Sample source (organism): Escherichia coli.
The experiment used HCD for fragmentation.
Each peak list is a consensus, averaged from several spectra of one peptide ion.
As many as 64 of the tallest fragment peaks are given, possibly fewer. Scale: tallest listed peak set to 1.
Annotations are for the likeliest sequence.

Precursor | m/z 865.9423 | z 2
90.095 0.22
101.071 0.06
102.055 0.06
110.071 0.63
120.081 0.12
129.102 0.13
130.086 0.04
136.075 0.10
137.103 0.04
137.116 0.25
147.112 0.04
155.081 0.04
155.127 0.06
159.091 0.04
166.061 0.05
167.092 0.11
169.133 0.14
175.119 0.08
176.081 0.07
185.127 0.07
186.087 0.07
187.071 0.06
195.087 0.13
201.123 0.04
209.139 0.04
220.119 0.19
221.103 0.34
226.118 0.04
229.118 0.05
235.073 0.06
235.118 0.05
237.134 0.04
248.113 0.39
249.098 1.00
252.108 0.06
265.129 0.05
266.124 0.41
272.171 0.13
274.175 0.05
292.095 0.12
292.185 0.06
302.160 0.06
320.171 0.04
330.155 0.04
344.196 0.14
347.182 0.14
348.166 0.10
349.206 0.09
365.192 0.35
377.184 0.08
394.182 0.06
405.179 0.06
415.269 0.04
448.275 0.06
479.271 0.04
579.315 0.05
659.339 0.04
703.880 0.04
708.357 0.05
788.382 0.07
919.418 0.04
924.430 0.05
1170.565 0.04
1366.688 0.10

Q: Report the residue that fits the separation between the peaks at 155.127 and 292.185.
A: The spacing of 137.058 matches histidine (H), whose residue mass is 137.059.

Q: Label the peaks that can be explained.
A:
155.127  y1
292.185  y2
349.206  y3
448.275  y4
579.315  y5
924.430  y8
1170.565  y10
1366.688  y12
266.124  b2
365.192  b3
137.116  y1-18
274.175  y2-18
248.113  b2-18
249.098  b2-17
347.182  b3-18
348.166  b3-17
101.071  a1
167.092  int GH-28
195.087  int GH
201.123  int VT
209.139  int HV-28
237.134  int HV
344.196  int PVF
659.339  int PVFVTD
102.055  imm E
110.071  imm H
120.081  imm F

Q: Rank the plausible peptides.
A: QHVPVFVTDEMVGHK[Label:13C(6)15N(2)] (firm)

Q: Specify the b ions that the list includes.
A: b2 and b3.

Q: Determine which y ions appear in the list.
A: y1, y2, y3, y4, y5, y8, y10 and y12.

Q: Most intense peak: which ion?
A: Ion b2-17 is the peak at m/z 249.098: the first 2 residues (QH), charge 1+ after loss of ammonia.

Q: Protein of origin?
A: Small ribosomal subunit protein uS19 (rpsS, P0A7U3), residues 56 to 70.